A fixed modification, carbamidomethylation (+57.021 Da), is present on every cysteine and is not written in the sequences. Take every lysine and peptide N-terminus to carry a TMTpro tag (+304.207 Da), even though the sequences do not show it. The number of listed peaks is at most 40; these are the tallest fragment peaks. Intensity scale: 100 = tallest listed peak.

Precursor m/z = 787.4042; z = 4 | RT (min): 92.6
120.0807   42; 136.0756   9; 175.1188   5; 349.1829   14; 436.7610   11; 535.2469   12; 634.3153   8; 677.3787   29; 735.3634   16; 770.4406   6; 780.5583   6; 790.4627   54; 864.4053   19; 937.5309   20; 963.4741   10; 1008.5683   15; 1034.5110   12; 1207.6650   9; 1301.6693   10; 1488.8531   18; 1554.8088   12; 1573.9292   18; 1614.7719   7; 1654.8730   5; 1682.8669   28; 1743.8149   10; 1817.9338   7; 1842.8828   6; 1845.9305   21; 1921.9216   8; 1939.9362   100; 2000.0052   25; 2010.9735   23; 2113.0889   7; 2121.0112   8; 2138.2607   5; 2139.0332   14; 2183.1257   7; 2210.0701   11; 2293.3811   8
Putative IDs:
* VSGELFAQAPVEQYPGIAVETVADSSR and a sodium ion in place of a proton (+21.982 Da), position not fixed by the fragments | 0.90
Protein match: Adaptin ear-binding coat-associated protein 1 (Necap1, P69682)
Position in protein: 64-90
Assigned peaks:
120.0807   42 <imm F>; 136.0756   9 <imm Y>; 175.1188   5 <y1>; 349.1829   14 <y3>; 436.7610   11 <n/a>; 535.2469   12 <y5>; 634.3153   8 <y6>; 677.3787   29 <b4>; 735.3634   16 <y7>; 770.4406   6 <n/a>; 780.5583   6 <n/a>; 790.4627   54 <b5>; 864.4053   19 <y8>; 937.5309   20 <b6>; 963.4741   10 <y9>; 1008.5683   15 <b7>; 1034.5110   12 <y10>; 1207.6650   9 <b9>; 1301.6693   10 <y13>; 1488.8531   18 <n/a>; 1554.8088   12 <b12>; 1573.9292   18 <n/a>; 1614.7719   7 <n/a>; 1654.8730   5 <a13>; 1682.8669   28 <b13>; 1743.8149   10 <y16>; 1817.9338   7 <a14>; 1842.8828   6 <y17>; 1845.9305   21 <b14>; 1921.9216   8 <y18-H2O>; 1939.9362   100 <y18>; 2000.0052   25 <b16>; 2010.9735   23 <y19>; 2113.0889   7 <b17>; 2121.0112   8 <y20-H2O>; 2138.2607   5 <n/a>; 2139.0332   14 <y20>; 2183.1257   7 <n/a>; 2210.0701   11 <y21>; 2293.3811   8 <n/a>

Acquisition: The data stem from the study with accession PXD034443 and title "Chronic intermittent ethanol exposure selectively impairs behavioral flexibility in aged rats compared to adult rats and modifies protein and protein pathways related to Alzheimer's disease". The sample was obtained from Rattus norvegicus. Experimental condition: material: hippocampus; time: young adult (8 weeks old at start); tmt mix: ethanol gavage and water gavage rats; fraction: 21. The proteins had been digested by trypsin. Tandem mass spectra were obtained on Q Exactive HF.